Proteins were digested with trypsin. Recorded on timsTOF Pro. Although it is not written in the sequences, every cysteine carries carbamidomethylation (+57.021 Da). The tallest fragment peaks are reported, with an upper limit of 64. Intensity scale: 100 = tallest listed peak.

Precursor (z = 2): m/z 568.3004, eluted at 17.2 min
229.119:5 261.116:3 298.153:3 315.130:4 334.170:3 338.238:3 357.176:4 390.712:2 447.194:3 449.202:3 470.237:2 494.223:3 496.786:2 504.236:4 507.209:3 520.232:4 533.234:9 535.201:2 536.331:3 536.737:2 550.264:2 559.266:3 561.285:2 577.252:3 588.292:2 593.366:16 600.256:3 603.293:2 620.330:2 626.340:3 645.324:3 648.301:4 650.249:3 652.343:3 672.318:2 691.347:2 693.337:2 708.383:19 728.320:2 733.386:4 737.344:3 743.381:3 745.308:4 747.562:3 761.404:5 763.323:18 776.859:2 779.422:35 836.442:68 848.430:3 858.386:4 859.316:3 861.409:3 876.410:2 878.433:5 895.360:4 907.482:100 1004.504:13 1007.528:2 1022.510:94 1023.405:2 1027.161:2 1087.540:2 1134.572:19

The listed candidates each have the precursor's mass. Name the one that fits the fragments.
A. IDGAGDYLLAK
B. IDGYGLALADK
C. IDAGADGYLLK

The answer is C.

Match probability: 99%
Annotation: 229.119 [b2+] | 315.130 [internal-DAGA] | 357.176 [b4+] | 449.202 [internal-DGYL] | 536.331 [y4+] | 593.366 [y5+] | 600.256 [b7+] | 708.383 [y6+] | 745.308 [b8-H2O+] | 761.404 [y7-H2O+] | 763.323 [b8+] | 779.422 [y7+] | 836.442 [y8+] | 858.386 [b9-H2O+] | 876.410 [b9+] | 907.482 [y9+] | 1004.504 [y10-H2O+] | 1022.510 [y10+]